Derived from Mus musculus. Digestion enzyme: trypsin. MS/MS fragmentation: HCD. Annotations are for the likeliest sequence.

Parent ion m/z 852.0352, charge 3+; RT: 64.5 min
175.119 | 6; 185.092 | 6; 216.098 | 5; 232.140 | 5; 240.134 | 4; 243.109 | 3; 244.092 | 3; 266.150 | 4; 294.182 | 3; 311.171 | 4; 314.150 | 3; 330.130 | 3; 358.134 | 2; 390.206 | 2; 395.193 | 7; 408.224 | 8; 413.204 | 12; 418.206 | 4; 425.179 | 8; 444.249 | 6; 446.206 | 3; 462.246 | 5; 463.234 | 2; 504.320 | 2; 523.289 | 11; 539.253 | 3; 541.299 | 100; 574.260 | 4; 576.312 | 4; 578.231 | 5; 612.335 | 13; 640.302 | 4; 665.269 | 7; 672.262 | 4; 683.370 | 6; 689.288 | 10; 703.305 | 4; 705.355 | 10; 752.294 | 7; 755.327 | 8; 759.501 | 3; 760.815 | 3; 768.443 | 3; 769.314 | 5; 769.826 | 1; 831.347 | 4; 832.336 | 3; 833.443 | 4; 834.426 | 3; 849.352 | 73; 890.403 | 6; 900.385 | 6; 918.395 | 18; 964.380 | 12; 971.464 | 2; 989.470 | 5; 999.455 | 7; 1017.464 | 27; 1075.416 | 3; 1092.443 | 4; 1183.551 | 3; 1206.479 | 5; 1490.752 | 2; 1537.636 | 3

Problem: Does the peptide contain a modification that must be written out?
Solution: Yes: carbamidomethylation on C19.

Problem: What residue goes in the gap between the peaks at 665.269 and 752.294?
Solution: A difference of 87.025 is observed; it matches serine (S), residue mass 87.032.

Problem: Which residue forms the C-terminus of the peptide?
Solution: R (arginine).

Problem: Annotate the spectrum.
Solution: y1+ +R = 175.119 | y2+ +G = 232.140 | y4+ +GE = 418.206 | y5+ +C[+57.0215] = 578.231 | y6+ +S = 665.269 | y7+ +S = 752.294 | y8+ +P = 849.352 | y8++ = 425.179 | y9+ +D = 964.380 | y10+ +Q = 1092.443 | y11+ +N = 1206.479 | y14+ +PSF = 1537.636 | y14++ = 769.314 | y16++ +YV = 900.385 | b2+ +SQ = 216.098 | b5+ +VSH = 539.253 | b6+ +T = 640.302 | b7+ +D = 755.327 | b8+ +Y = 918.395 | b9+ +V = 1017.464 | y8-H2O+ = 831.347 | y8-NH3+ = 832.336 | y10-NH3+ = 1075.416 | y14-NH3++ = 760.815 | b9-H2O+ = 999.455 | b11-H2O+ = 1183.551 | a8+ = 890.403 | a9+ = 989.470 | internal PS = 185.092 | internal NQ = 243.109 | internal QD = 244.092 | internal NQD = 358.134 | internal PSFN = 446.206 | internal PSFNQ = 574.260 | internal PSFNQD = 689.288

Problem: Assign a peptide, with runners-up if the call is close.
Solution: SQVSHTDYVPSFNQDPSSC[+57.0215]GEGR
Certainty: almost certain
Next best: n/a

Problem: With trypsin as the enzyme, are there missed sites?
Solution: Missed cleavages: none.

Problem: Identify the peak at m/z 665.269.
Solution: The peak at m/z 665.269 is the ion y6+, which here means the last 6 residues (SCGEGR), charge 1+.

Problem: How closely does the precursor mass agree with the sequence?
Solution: theoretical_mz=852.0348; error=+0.4 ppm.